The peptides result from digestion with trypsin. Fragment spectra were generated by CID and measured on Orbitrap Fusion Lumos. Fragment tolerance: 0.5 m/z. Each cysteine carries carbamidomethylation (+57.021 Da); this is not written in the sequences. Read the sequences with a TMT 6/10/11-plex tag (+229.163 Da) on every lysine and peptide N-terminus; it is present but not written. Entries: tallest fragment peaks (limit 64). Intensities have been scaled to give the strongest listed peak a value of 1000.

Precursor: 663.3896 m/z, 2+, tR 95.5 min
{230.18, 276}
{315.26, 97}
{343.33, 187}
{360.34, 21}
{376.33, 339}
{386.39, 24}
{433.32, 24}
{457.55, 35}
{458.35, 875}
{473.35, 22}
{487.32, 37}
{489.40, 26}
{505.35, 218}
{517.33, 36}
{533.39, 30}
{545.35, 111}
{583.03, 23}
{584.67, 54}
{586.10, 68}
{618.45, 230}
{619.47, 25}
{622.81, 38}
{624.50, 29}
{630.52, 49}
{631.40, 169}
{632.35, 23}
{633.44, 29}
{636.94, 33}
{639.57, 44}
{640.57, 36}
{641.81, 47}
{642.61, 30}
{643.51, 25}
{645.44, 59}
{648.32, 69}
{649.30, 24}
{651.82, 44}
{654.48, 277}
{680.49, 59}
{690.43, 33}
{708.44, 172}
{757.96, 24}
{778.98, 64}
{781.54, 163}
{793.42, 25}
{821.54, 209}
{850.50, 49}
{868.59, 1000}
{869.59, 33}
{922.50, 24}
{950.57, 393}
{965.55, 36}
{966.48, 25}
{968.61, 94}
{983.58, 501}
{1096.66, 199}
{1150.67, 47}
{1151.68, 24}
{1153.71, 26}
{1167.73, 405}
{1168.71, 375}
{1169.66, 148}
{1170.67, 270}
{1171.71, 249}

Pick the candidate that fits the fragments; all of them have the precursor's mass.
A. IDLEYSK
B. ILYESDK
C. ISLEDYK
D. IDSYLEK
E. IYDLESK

D fits best.

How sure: 99%
Fragment annotation:
315.26: a1
343.33: b1
376.33: y1
458.35: b2
487.32: y2-H2O
505.35: y2
517.33: a3
545.35: b3
618.45: y3
619.47: y3 isotope
654.48: parent-H2O 2+
680.49: a4
690.43: b4-H2O
708.44: b4
781.54: y4
821.54: b5
850.50: y5-H2O
868.59: y5
869.59: y5 isotope
950.57: b6
965.55: y6-H2O
983.58: y6